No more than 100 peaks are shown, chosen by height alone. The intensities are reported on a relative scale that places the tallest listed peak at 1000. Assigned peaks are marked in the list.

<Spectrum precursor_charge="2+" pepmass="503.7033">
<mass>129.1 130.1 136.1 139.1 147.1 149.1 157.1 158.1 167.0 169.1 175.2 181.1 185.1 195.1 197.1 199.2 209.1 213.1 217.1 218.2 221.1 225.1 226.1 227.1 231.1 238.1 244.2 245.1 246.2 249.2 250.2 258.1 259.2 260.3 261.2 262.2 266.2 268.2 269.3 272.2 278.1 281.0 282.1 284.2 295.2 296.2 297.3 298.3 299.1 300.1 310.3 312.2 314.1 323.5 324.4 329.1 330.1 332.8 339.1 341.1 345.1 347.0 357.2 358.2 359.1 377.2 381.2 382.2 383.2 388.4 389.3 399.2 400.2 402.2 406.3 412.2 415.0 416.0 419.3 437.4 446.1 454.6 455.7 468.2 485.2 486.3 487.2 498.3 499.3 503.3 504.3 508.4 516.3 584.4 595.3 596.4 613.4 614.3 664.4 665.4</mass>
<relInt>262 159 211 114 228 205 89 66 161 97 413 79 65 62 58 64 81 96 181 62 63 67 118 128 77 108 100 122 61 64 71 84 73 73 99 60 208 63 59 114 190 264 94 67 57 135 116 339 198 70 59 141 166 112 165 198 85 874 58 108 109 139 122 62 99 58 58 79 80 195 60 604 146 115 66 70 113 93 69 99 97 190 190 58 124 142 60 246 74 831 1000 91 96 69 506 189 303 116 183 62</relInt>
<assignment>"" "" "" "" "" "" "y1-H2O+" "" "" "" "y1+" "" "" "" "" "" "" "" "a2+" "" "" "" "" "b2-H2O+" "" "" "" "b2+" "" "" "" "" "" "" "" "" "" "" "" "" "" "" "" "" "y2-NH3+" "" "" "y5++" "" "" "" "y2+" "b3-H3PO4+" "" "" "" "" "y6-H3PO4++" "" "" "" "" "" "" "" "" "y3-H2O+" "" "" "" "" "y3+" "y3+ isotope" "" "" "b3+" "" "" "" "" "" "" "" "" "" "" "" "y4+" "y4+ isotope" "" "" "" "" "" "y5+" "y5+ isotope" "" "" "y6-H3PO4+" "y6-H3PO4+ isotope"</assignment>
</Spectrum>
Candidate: DES[Phospho]PVSHR, 0.99
Modifications: phosphorylation on S3 | Elemental formula: C37H60N13O18P | Theoretical neutral mass: 1005.3917 Da | Error: +0.4 ppm | Share of listed intensity explained: 31% | Bonds covered: 6 of 7 | Protein: Cyclin-dependent kinase 13 (Cdk13, Q69ZA1) | Precursor neutral mass: 1005.392 Da | Order not shown by the fragments: D1-E2

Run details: The specimen is from Mus musculus. The spectra were recorded on Orbitrap Fusion Lumos. Fragment masses are of low resolution, good to about 0.5 m/z.